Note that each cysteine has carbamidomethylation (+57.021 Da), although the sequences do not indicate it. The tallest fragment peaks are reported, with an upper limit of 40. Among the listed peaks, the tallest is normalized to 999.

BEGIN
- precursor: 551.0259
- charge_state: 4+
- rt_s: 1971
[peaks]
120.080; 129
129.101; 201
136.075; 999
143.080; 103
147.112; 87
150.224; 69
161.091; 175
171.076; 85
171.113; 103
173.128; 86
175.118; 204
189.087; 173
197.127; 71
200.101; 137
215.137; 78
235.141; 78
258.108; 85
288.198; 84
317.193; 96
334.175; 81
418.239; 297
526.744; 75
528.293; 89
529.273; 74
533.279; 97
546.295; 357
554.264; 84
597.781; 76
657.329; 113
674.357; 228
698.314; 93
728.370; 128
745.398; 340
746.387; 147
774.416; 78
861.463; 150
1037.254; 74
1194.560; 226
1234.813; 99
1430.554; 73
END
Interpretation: STSLKQEYDAAYVAQQTAAR
Reliability: very likely
Modified residues: none; Precursor mass error: -0.7 ppm; Share of listed intensity explained: 70%; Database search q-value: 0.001; Protein match: Structural maintenance of chromosomes protein 3 (smc-3, B2FDA8); Location: 456-475; Taxon: Caenorhabditis elegans; Precursor neutral mass: 2200.074 Da
Matched peaks: 136.08 imm(Y), 546.30 y_5+, 745.40 y_7+, 418.24 y_4+, 674.36 y_6+, 1194.56 b_11+, 175.12 y_1+, 161.09 a_2+, 189.09 b_2+, 200.10 internal-AQ, 728.37 y_7-NH3+, 657.33 y_6-NH3+, 143.08 internal-AA, 171.11 internal-VA, 317.19 y_3+, 528.29 y_5-H2O+, 258.11 b_3-H2O+, 171.08 b_2-H2O+, 334.18 internal-AYV, 597.78 b_11++, 526.74 b_9++, 529.27 y_5-NH3+

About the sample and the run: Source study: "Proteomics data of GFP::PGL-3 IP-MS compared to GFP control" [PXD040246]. Sample species: Caenorhabditis elegans. Conditions of this sample: material: embryos; treatment: heat stress (26 °C); extract: GFP-Trap immunoprecipitation. Digestion was done with trypsin. Fragment spectra were generated by HCD and measured on Orbitrap Exploris 480.